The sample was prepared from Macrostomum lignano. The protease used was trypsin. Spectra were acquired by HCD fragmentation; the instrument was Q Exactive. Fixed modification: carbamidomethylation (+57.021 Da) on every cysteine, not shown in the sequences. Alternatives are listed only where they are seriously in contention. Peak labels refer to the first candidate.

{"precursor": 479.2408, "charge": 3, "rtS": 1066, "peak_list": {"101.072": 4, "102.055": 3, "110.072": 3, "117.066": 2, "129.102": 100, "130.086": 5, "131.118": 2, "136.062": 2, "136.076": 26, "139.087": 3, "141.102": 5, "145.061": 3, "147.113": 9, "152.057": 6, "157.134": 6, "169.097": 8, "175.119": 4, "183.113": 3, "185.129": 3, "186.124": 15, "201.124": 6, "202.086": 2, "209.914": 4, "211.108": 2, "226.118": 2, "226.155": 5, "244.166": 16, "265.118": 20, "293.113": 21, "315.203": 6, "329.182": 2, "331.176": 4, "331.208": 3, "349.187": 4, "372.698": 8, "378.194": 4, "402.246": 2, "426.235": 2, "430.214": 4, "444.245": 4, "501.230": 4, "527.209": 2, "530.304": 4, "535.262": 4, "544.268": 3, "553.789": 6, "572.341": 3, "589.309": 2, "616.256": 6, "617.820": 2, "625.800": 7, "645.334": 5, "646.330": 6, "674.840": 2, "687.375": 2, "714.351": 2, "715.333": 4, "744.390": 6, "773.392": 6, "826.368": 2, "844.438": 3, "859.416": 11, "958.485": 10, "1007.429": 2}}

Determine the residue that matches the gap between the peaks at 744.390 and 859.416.
The gap equals 115.026 and corresponds to aspartate (D), which has a residue mass of 115.027.

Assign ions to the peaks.
102.06 imm(E) | 129.10 y1-H2O | 130.09 y1-NH3 | 136.08 imm(Y) | 147.11 y1 | 169.10 b2-NH3 | 186.12 b2 | 226.16 y2-H2O | 244.17 y2 | 315.20 y3 | 329.18 internal KEA | 331.18 b3-H2O | 349.19 b3 | 372.70 y7²⁺ | 426.24 y4-H2O | 430.21 y8²⁺ | 444.25 y4 | 535.26 y10-H2O²⁺ | 544.27 y10²⁺ | 572.34 y5 | 625.80 y11²⁺ | 744.39 y7 | 859.42 y8 | 958.49 y9

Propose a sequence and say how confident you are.
GKYEVDGDKEAPK (very strong)